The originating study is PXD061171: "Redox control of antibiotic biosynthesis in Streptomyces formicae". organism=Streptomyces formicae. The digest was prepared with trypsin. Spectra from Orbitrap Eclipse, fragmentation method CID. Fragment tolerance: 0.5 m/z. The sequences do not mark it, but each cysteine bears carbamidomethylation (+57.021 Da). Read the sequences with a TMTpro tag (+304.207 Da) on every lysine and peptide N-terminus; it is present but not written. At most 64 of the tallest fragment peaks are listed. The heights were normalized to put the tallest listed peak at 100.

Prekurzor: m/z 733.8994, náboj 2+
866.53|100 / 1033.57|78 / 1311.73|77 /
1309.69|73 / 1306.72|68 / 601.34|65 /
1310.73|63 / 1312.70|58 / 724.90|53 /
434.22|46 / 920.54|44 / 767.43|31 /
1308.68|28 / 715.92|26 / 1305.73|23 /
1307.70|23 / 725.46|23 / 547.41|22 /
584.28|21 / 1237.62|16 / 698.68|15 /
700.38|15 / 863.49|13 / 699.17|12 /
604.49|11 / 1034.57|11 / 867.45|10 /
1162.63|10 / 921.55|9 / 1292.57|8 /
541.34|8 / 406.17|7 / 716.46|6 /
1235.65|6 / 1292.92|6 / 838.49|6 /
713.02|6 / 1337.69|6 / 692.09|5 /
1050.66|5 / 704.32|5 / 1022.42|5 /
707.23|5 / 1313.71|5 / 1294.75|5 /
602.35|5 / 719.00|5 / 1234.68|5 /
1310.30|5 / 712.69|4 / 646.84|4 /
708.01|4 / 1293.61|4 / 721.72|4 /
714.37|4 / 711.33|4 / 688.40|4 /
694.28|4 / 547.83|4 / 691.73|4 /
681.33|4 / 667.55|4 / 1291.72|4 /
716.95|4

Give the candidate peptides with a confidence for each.
ELGYVPSGNAR (99%)

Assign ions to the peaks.
b1 at 434.22, b2 at 547.41, y6-NH3 at 584.28, y6 at 601.34, y6 M+1 at 602.35, b3 at 604.49, y7 at 700.38, parent-H2O++ at 724.90, b4 at 767.43, a5 at 838.49, y8 at 863.49, b5 at 866.53, b5 M+1 at 867.45, y9 at 920.54, y9 M+1 at 921.55, y10 at 1033.57, y10 M+1 at 1034.57, b7 at 1050.66, b10 at 1292.57